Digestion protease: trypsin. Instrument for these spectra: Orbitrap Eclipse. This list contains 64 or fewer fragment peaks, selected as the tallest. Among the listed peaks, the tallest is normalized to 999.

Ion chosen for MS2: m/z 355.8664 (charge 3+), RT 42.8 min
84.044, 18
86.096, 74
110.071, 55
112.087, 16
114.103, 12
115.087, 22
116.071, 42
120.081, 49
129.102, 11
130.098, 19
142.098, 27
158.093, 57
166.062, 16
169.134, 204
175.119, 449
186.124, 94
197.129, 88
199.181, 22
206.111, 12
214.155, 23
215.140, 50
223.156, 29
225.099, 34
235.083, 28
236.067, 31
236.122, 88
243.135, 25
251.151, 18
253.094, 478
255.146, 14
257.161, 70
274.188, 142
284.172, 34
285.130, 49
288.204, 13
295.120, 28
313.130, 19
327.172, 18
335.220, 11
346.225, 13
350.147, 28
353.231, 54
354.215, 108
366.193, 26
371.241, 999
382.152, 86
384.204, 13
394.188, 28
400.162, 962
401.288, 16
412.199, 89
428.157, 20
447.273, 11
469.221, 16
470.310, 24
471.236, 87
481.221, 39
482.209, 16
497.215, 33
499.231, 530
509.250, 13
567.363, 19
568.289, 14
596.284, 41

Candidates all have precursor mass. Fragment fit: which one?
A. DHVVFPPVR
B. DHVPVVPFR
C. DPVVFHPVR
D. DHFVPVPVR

It is D, DHFVPVPVR. How many b and y ions match? 5 for A, 2 for B, 4 for C and 10 for D.

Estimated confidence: 0.99
Assigned peaks:
m/z 110.071: immonium H
m/z 112.087: immonium R-17
m/z 120.081: immonium F
m/z 158.093: y1-17
m/z 169.134: internal VP-28
m/z 175.119: y1
m/z 186.124: y3^2+
m/z 197.129: internal VP
m/z 225.099: a2
m/z 235.083: b2-18
m/z 253.094: b2
m/z 257.161: y2-17
m/z 274.188: y2
m/z 353.231: y3-18
m/z 354.215: y3-17
m/z 371.241: y3
m/z 382.152: b3-18
m/z 384.204: internal HFV
m/z 400.162: b3
m/z 470.310: y4
m/z 471.236: a4
m/z 481.221: b4-18
m/z 499.231: b4
m/z 567.363: y5
m/z 568.289: a5
m/z 596.284: b5